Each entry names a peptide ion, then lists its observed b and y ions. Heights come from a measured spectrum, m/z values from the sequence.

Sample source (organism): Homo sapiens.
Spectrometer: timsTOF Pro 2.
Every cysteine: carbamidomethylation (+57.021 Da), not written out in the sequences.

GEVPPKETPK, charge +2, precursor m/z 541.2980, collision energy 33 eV
244.166 512 y2
474.256 504 y4
602.351 307 y5
699.404 734 y6
796.456 999 y7
838.430 435 b8
895.525 555 y8

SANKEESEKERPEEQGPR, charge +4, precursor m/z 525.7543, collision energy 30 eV
457.252 999 y4
484.749 738 y8²⁺
530.257 400 b5
549.270 645 y9²⁺
586.294 246 y5
613.318 761 y10²⁺
677.839 538 y11²⁺
721.355 569 y12²⁺
785.876 507 y13²⁺
850.398 960 y14²⁺

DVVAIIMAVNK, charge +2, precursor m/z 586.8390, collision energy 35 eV
215.103 999 b2
314.171 672 b3
360.224 991 y3
385.208 385 b4
431.261 295 y4
498.292 426 b5
562.302 622 y5
675.386 581 y6
788.470 737 y7
859.507 590 y8
958.575 450 y9

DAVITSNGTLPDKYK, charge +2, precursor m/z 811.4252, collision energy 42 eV
286.140 734 b3
310.176 759 y2
399.224 999 b4
438.271 686 y3
500.271 698 b5
650.351 806 y5
763.435 842 y6
864.483 686 y7
921.504 265 y8
1122.579 614 y10

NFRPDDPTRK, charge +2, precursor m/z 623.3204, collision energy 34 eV
501.314 704 y4
616.341 661 y5
630.299 712 b5
731.368 891 y6
745.326 999 b6
828.421 201 y7
943.427 367 b8

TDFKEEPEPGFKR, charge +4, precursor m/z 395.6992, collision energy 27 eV
302.682 999 y5²⁺
450.282 422 y3
507.304 585 y4
604.357 366 y5
733.399 585 y6
830.452 341 y7

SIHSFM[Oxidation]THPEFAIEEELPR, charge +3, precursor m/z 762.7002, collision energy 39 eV
272.172 491 y2
338.182 826 b3
425.214 340 b4
479.216 631 b8²⁺
514.298 424 y4
592.264 391 b10²⁺
643.341 519 y5
665.338 764 y11²⁺
665.798 592 b11²⁺
701.316 407 b12²⁺
719.318 140 b6
733.867 407 y12²⁺
757.858 430 b13²⁺
772.384 396 y6
784.391 424 y13²⁺
820.366 262 b7
822.380 285 b14²⁺
885.468 285 y7
931.443 307 y15²⁺
951.422 195 b16²⁺
956.505 296 y8
957.425 324 b8
974.959 999 y16²⁺
1043.489 441 y17²⁺
1103.573 246 y9
1232.616 385 y10
1329.668 195 y11
1466.727 100 y12

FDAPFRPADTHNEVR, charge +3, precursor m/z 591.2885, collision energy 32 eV
263.103 623 b2
327.670 999 y5²⁺
334.140 555 b3
403.230 914 y3
451.730 819 b8²⁺
517.273 461 y4
654.332 196 y5
671.337 854 y11²⁺
685.318 734 b12²⁺
719.863 717 y12²⁺
734.362 444 b6
749.839 589 b13²⁺
755.379 811 y6
755.381 666 y13²⁺
812.895 939 y14²⁺
870.406 777 y7
1017.479 538 b9
1038.496 367 y9
1118.526 470 b10